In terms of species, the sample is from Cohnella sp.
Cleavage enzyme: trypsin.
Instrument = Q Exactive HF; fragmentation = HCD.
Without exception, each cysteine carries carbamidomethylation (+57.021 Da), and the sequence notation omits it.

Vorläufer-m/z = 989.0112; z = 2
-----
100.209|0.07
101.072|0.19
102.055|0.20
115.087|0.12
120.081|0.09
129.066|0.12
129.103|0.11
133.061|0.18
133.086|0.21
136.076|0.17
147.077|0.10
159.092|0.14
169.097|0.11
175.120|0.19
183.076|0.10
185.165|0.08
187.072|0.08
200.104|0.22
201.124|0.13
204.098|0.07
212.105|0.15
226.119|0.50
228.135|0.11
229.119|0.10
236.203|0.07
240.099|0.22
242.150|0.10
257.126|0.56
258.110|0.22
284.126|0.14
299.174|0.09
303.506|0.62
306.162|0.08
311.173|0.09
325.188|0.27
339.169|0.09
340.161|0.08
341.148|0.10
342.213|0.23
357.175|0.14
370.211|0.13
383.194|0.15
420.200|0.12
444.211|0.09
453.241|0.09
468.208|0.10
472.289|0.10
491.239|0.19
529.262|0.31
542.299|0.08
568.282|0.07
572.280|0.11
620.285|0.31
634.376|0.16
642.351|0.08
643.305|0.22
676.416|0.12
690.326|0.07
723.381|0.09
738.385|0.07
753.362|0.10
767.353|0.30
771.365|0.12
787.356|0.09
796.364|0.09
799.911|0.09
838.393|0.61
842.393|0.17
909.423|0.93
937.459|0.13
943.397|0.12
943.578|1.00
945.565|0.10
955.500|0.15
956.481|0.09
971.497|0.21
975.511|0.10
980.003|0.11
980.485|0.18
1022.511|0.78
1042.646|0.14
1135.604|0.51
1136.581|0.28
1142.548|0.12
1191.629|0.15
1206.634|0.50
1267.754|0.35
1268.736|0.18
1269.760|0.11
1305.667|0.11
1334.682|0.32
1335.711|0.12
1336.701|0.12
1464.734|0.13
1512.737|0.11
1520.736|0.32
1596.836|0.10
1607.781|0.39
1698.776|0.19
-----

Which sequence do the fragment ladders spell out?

Precursor at m/z 989.0112 and 2+, hence neutral mass 1976.008 Da.

The y ladder begins at 19.018 (water plus a proton) and is read from the C-terminus:
y1 175.120: +156.102 = R
y2 306.162: +131.042 = M
y3 420.200: +114.038 = N
y4 491.239: +71.039 = A
y5 620.285: +129.046 = E
y6 767.353: +147.068 = F
y7 838.393: +71.040 = A
y8 909.423: +71.030 = A
y9 1022.511: +113.088 = L/I
y10 1135.604: +113.093 = L/I
y11 1206.634: +71.030 = A
y12 1334.682: +128.048 = Q
y14 1520.736: +186.054 = tentatively A + D, or E + G, order unknown
y15 1607.781: +87.045 = S
From the last y ion to the intact peptide (MH+): 369.23 = a gap of unknown composition

The b series is read from the N-terminus and starts from a proton (1.007):
b2 200.104: +199.097 = tentatively A + Q, order unknown
b3 257.126: +57.022 = G
b4 370.211: +113.085 = L/I
b ion 643.305: +273.094 = tentatively S + W, order unknown
b ion 771.365: +128.060 = Q
b ion 842.393: +71.028 = A

Together the steps give (199.097 Da)GLS(186.054 Da)QALLAAFEANMR, with each open stretch written as its mass. Leu and Ile weigh the same, so both are written L.

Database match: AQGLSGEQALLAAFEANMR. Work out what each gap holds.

AQ accounts for the 199.097 gap (calc. 199.096).
GE accounts for the 186.054 gap (calc. 186.064).
The peptide's calculated mass is 1975.979 Da.

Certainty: good
Annotated peaks: y1 175.120, y2 306.162, y3 420.200, y4 491.239, y5 620.285, y6 767.353, y7 838.393, y8 909.423, y9 1022.511, y10 1135.604, y11 1206.634, y12 1334.682, y14 1520.736, y15 1607.781, b2 200.104, b3 257.126, b4 370.211, b7 643.305, b8 771.365, b9 842.393, b10 955.500, b2-NH3 183.076, b3-NH3 240.099, b8-H2O 753.362, b10-H2O 937.459, a4 342.213, p-H2O^2 980.003, p-NH3^2 980.485, int(GE) 187.072, int(LS) 201.124, int(EQ) 258.110, int(QGL) 299.174, imm Q 101.072, imm E 102.055, imm F 120.081